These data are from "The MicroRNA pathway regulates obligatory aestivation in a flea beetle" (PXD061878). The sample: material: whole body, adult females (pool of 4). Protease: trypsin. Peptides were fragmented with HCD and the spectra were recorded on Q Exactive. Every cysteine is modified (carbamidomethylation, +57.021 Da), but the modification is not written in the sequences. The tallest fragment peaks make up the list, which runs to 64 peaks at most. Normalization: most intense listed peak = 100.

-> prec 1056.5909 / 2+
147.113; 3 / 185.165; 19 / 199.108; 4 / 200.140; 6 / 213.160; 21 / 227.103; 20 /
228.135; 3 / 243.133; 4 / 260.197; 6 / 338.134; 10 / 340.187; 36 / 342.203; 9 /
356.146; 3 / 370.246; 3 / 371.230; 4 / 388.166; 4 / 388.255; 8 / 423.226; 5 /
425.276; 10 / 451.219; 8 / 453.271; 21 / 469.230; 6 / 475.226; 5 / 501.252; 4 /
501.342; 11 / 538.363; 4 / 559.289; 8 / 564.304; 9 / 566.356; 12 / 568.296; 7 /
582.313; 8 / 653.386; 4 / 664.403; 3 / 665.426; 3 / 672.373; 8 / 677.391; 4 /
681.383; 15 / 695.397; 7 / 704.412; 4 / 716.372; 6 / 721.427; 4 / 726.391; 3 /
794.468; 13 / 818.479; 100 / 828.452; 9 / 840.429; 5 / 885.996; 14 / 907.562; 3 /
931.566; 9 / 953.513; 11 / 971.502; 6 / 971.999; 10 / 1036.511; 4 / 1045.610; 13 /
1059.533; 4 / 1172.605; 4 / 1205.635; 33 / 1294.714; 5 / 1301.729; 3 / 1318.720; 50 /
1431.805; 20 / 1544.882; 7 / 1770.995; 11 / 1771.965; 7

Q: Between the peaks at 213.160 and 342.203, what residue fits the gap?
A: Gap: 129.043 | Match: glutamate (E) | Residue mass: 129.043

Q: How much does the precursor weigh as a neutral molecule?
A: From (m/z − 1.00728) × 2 we get 2111.167 Da.

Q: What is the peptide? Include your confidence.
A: LVEPELILCNIPGYLQLK, high, 99%

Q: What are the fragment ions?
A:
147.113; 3 y1 / 185.165; 19 a2 / 199.108; 4 int EP-CO / 200.140; 6 int NI-CO / 213.160; 21 b2 / 227.103; 20 int EP /
228.135; 3 int NI / 243.133; 4 int EL / 260.197; 6 y2 / 338.134; 10 int EPE-H2O / 340.187; 36 int PEL / 342.203; 9 b3 /
356.146; 3 int EPE / 370.246; 3 y3-H2O / 371.230; 4 y3-NH3 / 388.166; 4 int LCN / 388.255; 8 y3 / 423.226; 5 ? /
425.276; 10 ? / 451.219; 8 ? / 453.271; 21 int PELI / 469.230; 6 int EPEL / 475.226; 5 ? / 501.252; 4 int ILCN /
501.342; 11 y4 / 538.363; 4 ? / 559.289; 8 int PGYLQ / 564.304; 9 ? / 566.356; 12 int PELIL / 568.296; 7 b5 /
582.313; 8 ? / 653.386; 4 a6 / 664.403; 3 y5 / 665.426; 3 ? / 672.373; 8 int PGYLQL / 677.391; 4 ? /
681.383; 15 b6 / 695.397; 7 ? / 704.412; 4 ? / 716.372; 6 ? / 721.427; 4 y6 / 726.391; 3 int PELILC /
794.468; 13 b7 / 818.479; 100 y7 / 828.452; 9 ? / 840.429; 5 ? / 885.996; 14 y15++ / 907.562; 3 ? /
931.566; 9 y8 / 953.513; 11 ? / 971.502; 6 ? / 971.999; 10 ? / 1036.511; 4 ? / 1045.610; 13 y9 /
1059.533; 4 ? / 1172.605; 4 ? / 1205.635; 33 y10 / 1294.714; 5 b11 / 1301.729; 3 ? / 1318.720; 50 y11 /
1431.805; 20 y12 / 1544.882; 7 y13 / 1770.995; 11 y15 / 1771.965; 7 ?

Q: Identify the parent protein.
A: Cyclic GMP-AMP synthase-like (PSYICH_LOCUS8690, A0A9P0CUJ5), residues 95 to 112.

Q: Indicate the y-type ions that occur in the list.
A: y1, y2, y3, y4, y5, y6, y7, y8, y9, y10, y11, y12, y13 and y15.

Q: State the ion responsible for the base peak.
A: What appears at m/z 818.479 is y7, namely the last 7 residues (PGYLQLK), charge 1+.

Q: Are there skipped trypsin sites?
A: There are none.